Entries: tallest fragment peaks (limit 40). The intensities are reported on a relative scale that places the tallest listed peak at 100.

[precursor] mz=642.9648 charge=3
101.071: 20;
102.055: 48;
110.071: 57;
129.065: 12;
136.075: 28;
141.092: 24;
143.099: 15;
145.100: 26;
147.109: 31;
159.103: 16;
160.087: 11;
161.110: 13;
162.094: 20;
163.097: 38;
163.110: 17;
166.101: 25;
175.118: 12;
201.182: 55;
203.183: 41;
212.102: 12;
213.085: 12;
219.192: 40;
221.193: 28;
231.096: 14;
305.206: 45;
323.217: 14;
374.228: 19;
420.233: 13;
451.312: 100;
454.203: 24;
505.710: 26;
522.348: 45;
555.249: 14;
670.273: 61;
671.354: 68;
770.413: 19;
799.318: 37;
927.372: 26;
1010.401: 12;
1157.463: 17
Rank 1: [iTRAQ8plex]-C[Methylthio]TDEQTEVC[Methylthio]AK[iTRAQ8plex], near certain
Matched intensity: 41%
Measured neutral mass: 1925.873 Da
Fragment assignments: 101.071 imm(Q), 102.055 imm(E), 305.206 whole tag, 451.312 y1, 454.203 b1, 522.348 y2, 555.249 b2, 670.273 b3, 770.413 y4, 799.318 b4, 927.372 b5, 1010.401 b6-H2O, 1157.463 b7

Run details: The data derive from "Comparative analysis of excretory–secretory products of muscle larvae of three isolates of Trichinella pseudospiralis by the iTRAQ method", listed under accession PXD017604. Source organism: Trichinella pseudospiralis. Conditions of this sample: material: excretory-secretory products of muscle larvae; time: muscle larva stage; isolates mixed: USA, Australia, Russia (2 channels each). For digestion, trypsin was used. Data acquired on Q Exactive.